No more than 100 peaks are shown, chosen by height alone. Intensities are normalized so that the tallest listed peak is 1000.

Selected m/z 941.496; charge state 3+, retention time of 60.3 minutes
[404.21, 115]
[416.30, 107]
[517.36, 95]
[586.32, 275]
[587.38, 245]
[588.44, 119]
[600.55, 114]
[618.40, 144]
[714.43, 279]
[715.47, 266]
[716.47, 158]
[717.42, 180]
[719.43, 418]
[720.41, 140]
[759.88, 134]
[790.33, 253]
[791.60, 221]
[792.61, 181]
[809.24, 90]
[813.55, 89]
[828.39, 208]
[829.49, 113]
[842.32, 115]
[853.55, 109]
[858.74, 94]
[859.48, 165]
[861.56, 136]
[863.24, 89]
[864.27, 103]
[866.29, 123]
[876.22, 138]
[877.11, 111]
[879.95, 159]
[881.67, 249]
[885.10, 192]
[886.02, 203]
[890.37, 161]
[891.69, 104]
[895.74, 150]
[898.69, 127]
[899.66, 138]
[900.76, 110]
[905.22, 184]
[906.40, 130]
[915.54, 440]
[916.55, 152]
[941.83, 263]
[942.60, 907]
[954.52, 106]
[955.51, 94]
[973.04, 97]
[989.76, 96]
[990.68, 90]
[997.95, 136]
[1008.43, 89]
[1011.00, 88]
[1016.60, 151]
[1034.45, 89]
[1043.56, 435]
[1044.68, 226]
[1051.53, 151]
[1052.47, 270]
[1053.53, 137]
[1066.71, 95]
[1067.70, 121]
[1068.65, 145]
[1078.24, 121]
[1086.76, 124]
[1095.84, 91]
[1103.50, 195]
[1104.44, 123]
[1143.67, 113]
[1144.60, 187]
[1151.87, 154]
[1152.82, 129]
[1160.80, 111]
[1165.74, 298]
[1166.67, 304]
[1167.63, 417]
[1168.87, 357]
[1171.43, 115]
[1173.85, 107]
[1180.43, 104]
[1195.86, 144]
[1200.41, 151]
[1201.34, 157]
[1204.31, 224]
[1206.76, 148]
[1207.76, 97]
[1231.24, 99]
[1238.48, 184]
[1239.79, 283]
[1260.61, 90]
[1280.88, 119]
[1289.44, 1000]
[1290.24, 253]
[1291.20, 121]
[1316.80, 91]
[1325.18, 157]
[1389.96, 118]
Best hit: EIFINSVLKESELNYQSNNLAAVAR (99%)
Chemical formula: C124H200N34O41; Calculated mass: 2821.4610 Da; Bond coverage: 11 of 24; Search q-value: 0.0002; Precursor neutral mass: 2821.466 Da
What each peak is: 1289.44 b23^2; 915.54 y9; 1043.56 y10; 1239.79 b22^2; 714.43 y7; 1204.31 b21^2; 828.39 y8; 717.42 y13^2; 890.37 b15^2 or y16^2; 1206.76 y11; 997.95 b17^2; 829.49 y8+i; 1160.80 y21^2; 416.30 y4; 1207.76 y11+i; 1260.61 b11

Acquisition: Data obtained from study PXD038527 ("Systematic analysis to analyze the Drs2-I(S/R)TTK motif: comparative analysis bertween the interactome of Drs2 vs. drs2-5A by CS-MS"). The material is from Saccharomyces cerevisiae. Conditions of this sample: material: cells; treatment: DSSO crosslinking 2.5 mM; extract: GFP-Trap pull-down. The enzyme used for digestion was trypsin. MS/MS on LTQ Orbitrap Velos, fragmentation by CID. Low-resolution MS/MS; allow 0.5 m/z on fragment masses.